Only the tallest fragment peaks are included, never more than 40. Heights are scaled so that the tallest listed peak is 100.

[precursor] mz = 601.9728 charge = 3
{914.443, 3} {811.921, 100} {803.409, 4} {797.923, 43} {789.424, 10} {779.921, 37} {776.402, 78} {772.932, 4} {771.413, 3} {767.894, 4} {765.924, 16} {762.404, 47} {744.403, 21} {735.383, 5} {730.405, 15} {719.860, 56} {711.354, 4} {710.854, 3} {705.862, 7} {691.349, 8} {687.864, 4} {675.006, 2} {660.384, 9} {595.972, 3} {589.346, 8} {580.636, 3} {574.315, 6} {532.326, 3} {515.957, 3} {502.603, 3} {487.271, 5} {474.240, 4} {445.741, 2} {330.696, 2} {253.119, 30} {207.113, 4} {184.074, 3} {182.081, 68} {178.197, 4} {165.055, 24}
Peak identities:
y(1): 182.081
y(2): 253.119
b(6)^2: 330.696
b(8)^2: 445.741
b(4): 532.326
b(10)^2: 574.315
b(5): 589.346
precursor-H2O^3: 595.972
b(6): 660.384
b(12)^2: 691.349
b(13)-H2O^2: 710.854
b(13)-NH3^2: 711.354
b(13)^2: 719.860
b(14)-NH3^2: 767.894
b(7)-H2O: 771.413
b(14)^2: 776.402
b(7): 789.424
b(15)-NH3^2: 803.409
b(15)^2: 811.921
y(8): 914.443
Candidate peptides:
  RVYLGAETTRSM[Oxidation]GLAY (0.99)
Mods: oxidation on M12 | Chemical formula: C78H126N22O25S | Monoisotopic mass: 1802.8985 Da | Backbone bonds with an ion: 10 of 15 | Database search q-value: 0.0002 | Protein: Photosystem I iron-sulfur center (psaC, Q6YXQ2) | Location: 66-81 | Order taken from the database: R1-L4, T9-R10, S11-M12

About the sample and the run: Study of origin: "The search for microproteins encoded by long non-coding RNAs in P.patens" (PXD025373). The sample was sourced from Physcomitrium patens. Peptidomic mass spectrometry of the moss Physcomitrella patens was used to validate translation of small open reading frames predicted in long non-coding RNAs. Endogenous peptide extraction as described previously; LC-MS/MS on a Q Exactive HF. Sample conditions: material: gametophore; extract: endogenous peptides. Sample preparation did not include digestion with a protease. Recorded with HCD fragmentation (instrument: Q Exactive HF).